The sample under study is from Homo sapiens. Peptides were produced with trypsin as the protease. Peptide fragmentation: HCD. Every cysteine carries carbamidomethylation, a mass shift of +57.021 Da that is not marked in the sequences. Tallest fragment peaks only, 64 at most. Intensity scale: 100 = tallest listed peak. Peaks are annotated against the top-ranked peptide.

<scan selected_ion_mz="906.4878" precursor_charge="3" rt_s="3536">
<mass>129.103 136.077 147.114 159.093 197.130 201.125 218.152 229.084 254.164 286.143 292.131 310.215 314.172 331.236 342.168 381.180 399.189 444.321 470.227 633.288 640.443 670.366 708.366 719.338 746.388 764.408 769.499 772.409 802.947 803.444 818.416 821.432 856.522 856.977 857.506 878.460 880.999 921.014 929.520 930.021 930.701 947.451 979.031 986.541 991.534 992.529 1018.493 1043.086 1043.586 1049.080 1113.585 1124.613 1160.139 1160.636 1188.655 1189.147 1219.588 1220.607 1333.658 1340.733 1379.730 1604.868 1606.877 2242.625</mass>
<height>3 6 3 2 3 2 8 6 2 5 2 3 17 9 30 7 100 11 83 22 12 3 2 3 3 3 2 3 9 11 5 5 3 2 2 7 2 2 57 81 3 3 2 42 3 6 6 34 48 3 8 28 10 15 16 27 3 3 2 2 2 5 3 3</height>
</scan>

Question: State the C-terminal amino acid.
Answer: K, lysine.

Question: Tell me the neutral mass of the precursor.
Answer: With 1.00728 as the proton mass, (m/z − 1.00728) × 3 = 2716.442 Da.

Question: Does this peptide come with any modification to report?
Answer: Yes, the peptide has acetylation on the N-terminus.

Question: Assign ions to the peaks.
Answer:
- y1+, 147.114
- y2+, 218.152
- y3+, 331.236
- y4+, 444.321
- y6+, 640.443
- y8+, 856.522
- y12++, 670.366
- y15+, 1604.868
- y15++, 802.947
- y16++, 880.999
- y17++, 929.520
- y18++, 986.541
- y19++, 1043.086
- y20++, 1124.613
- y21++, 1160.139
- y22++, 1188.655
- b2+, 229.084
- b3+, 342.168
- b4+, 399.189
- b5+, 470.227
- b6+, 633.288
- b10+, 1113.585
- y1-H2O+, 129.103
- y2-NH3+, 201.125
- y17-NH3++, 921.014
- b4-H2O+, 381.180
- a3+, 314.172
- int PV, 197.130
- int PR, 254.164
- int DLG, 286.143
- int GAY, 292.131
- int PVL, 310.215
- Y immonium, 136.077
- W immonium, 159.093
- y15++ M+1, 803.444
- y17++ M+1, 930.021
- y19++ M+1, 1043.586
- y21++ M+1, 1160.636
- y22++ M+1, 1189.147

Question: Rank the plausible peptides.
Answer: [+42.0106]-ADLGAYLNPRPPAPEAWSEPVLLAK [confident]

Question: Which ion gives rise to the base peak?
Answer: The annotation at m/z 399.189 is b4+, which stands for the first 4 residues (ADLG), charge 1+.